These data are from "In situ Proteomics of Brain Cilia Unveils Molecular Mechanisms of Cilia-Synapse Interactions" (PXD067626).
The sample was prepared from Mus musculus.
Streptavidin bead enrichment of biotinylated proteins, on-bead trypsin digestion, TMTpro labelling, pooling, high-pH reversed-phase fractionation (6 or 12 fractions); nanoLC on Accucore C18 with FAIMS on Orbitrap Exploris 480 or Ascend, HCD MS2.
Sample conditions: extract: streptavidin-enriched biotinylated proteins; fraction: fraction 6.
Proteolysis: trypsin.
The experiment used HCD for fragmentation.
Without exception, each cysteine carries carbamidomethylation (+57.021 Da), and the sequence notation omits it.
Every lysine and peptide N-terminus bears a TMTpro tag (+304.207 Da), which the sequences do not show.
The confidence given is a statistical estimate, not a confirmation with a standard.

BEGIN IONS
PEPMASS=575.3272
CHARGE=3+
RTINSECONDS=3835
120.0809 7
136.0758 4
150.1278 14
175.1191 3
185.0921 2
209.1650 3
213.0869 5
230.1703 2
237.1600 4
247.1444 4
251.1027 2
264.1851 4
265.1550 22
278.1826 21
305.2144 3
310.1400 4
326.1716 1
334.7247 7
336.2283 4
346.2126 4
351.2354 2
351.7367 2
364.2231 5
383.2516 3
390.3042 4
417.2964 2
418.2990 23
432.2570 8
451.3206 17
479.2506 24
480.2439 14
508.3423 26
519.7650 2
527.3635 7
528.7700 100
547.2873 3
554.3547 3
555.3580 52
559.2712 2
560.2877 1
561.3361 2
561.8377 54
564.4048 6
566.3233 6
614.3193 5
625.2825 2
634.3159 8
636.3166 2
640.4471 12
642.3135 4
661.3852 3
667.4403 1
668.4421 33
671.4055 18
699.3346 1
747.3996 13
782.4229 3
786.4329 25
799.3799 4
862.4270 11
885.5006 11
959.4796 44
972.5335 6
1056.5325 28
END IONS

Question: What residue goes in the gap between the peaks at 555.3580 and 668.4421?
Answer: A difference of 113.0841 is observed; it matches leucine or isoleucine (L/I), residue mass 113.0841.

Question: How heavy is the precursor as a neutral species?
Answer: It comes to 1722.960 Da, via (m/z − 1.00728) × 3.

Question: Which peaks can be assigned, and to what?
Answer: {"y1": 175.1191, "y4": 432.2570, "y5": 547.2873, "y6": 634.3159, "y7": 747.3996, "y8": 862.4270, "y9": 959.4796, "y9^2": 480.2439, "y10": 1056.5325, "y10^2": 528.7700, "b1": 418.2990, "b2": 555.3580, "b2^2": 278.1826, "b3": 668.4421, "b3^2": 334.7247, "b4^2": 383.2516, "y10-H2O^2": 519.7650, "a1": 390.3042, "a2": 527.3635, "a3": 640.4471, "int. PD-CO": 185.0921, "int. PD": 213.0869, "int. PPD": 310.1400, "int. PDL": 326.1716, "int. PPDLSD": 625.2825, "tag ion": 305.2144}

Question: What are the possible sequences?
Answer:
#1 LHLPPDLSDTVGR	secure, 99%

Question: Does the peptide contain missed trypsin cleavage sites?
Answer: No, none.

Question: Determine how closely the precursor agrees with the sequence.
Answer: Error +0.5 ppm vs. calculated m/z 575.3269.

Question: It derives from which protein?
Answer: Elongator complex protein 4 (Elp4, Q9ER73), residues 381 to 393.